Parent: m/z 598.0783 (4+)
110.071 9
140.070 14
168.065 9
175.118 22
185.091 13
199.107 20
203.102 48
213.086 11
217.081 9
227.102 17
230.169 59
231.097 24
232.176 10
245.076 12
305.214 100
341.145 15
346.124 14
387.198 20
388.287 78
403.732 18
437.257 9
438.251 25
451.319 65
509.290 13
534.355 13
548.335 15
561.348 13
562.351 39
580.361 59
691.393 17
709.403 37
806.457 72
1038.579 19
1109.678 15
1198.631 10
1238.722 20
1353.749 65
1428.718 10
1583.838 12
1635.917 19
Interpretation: TEDEK[+304.2071]EK[+304.2071]DPEEK[+304.2071]
Match confidence: near certain
Modified residues: a TMTpro tag on K5, a TMTpro tag on K7 and a TMTpro tag on K12
Precursor mass error: -0.0 ppm
Stretches of unproven order: T1-E2, E4-D8
Assigned peaks: 451.319: y1 | 580.361: y2 | 709.403: y3 | 806.457: y4 | 403.732: y4++ | 231.097: b2 | 346.124: b3 | 1583.838: b8 | 562.351: y2-H2O | 691.393: y3-H2O | 213.086: b2-H2O | 203.102: a2 | 1109.678: int. K[+304.2071]EK[+304.2071]D | 305.214: cleaved tag

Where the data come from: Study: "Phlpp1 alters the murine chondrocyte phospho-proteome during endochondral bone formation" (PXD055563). The sample comes from Mus musculus. Conditions of this sample: material: chondrocytes; extract: total protein (unenriched); fraction: 11. Protease: trypsin. Analysis was carried out on Orbitrap Fusion Lumos.